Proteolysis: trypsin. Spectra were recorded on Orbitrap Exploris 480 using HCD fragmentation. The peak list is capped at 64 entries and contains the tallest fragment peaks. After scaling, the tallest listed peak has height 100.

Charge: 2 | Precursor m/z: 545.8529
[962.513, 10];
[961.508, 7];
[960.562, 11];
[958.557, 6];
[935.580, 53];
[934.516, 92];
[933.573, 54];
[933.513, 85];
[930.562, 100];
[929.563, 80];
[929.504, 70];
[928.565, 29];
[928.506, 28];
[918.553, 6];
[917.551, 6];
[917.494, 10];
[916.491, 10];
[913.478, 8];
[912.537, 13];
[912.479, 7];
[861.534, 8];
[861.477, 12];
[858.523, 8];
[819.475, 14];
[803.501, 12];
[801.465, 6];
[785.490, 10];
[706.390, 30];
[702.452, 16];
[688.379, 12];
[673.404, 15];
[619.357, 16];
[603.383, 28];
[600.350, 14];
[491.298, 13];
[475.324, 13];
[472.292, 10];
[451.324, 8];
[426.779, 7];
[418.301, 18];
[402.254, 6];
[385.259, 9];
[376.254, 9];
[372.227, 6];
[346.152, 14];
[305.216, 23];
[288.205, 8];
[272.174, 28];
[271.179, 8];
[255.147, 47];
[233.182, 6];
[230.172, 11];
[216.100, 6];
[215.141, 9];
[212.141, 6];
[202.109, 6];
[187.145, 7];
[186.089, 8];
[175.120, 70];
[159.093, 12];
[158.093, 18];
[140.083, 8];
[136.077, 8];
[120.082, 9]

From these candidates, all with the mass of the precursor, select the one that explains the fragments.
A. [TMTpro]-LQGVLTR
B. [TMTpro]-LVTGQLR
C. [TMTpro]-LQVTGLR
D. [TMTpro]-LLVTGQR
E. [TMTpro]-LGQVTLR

E. b and y ions with a match: 5 for A, 5 for B, 5 for C, 3 for D and 8 for E.

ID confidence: 98%
Peak labels: y1 (175.120), y2 (288.205), y6 (673.404), b1 (418.301), b2 (475.324), b3 (603.383), b4 (702.452), b5 (803.501), y1-NH3 (158.093), y2-NH3 (271.179), y3-NH3 (372.227), b5-H2O (785.490), whole tag (305.216)